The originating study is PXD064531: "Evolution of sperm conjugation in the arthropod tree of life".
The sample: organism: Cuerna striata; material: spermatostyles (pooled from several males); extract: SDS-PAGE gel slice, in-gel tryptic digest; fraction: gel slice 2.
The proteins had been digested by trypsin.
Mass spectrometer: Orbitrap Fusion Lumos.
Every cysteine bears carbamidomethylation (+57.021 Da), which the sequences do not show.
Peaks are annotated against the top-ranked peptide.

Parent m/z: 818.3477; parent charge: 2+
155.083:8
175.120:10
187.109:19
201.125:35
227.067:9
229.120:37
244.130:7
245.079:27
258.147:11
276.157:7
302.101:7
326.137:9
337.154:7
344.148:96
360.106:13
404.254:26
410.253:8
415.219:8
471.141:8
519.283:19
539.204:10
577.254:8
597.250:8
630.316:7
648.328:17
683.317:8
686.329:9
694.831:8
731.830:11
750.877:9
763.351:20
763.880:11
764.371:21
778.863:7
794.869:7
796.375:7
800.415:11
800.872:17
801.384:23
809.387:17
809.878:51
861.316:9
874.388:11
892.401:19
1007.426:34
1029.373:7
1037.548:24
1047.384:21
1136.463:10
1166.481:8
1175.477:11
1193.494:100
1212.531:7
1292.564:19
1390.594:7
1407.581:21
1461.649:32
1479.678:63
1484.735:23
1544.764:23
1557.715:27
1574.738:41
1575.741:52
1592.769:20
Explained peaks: y2+ 276.157 | y3+ 404.254 | y4+ 519.283 | y5+ 648.328 | y6+ 763.351 | y7+ 892.401 | y8+ 1007.426 | y9+ 1136.463 | y10+ 1193.494 | y10++ 597.250 | y11+ 1292.564 | y12+ 1407.581 | b2+ 229.120 | b3+ 344.148 | y2-H2O+ 258.147 | y5-H2O+ 630.316 | y7-H2O+ 874.388 | y10-H2O+ 1175.477 | b3-H2O+ 326.137 | a2+ 201.125 | internal ED-H2O 227.067 | internal DK 244.130 | internal ED 245.079 | internal GED 302.101 | internal DED 360.106
Peptide: VEDVGEDEDEDKEK - 99%
PTMs: none
Precursor mass error: +0.8 ppm
Bond coverage: 11 of 13
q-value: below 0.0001
Protein: Heat shock protein 83 (g.26355, A0A1B6GXP7)
Location: 251-264